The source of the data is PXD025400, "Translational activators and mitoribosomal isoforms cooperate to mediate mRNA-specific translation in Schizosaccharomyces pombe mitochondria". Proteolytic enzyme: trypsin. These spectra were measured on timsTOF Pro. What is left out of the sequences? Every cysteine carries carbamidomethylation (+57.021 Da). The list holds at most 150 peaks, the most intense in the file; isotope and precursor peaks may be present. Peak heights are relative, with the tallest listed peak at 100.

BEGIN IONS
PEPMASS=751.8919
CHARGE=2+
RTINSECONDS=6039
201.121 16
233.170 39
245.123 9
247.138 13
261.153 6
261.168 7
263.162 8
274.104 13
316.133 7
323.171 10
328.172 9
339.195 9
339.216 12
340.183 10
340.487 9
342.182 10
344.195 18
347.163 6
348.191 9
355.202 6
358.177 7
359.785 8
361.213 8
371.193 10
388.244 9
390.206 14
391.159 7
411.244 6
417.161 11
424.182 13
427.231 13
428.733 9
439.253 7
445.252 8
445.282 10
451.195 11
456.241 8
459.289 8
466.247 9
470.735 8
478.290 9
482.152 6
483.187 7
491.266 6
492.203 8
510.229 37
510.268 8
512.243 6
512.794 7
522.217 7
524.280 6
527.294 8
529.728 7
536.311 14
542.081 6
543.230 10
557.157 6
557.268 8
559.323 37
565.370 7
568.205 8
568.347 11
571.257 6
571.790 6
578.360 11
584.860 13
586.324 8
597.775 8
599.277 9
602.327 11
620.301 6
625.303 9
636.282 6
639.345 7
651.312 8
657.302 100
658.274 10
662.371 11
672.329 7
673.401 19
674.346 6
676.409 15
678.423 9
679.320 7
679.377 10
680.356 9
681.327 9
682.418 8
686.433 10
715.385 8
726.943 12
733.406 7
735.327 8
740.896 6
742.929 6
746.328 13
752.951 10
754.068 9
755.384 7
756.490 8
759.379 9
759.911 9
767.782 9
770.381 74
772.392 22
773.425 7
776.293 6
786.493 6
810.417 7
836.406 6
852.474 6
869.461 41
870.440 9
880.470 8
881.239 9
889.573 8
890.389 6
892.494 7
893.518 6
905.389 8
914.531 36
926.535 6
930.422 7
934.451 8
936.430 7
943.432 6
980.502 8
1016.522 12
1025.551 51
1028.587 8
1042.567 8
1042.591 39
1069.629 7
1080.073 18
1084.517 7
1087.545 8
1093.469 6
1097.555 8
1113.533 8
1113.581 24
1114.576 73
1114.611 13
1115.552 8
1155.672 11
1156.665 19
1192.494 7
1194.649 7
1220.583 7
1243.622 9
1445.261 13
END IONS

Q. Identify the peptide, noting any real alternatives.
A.
1) FIEPFVLFYGDR [secure]

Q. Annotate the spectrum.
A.
233.170 → a2
344.195 → internal PFV
347.163 → y3
390.206 → b3
483.187 → internal FYGD
510.229 → y4
657.302 → y5
715.385 → b6-H2O
733.406 → b6
770.381 → y6
869.461 → y7
1016.522 → y8
1113.581 → y9

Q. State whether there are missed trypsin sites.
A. Zero missed sites.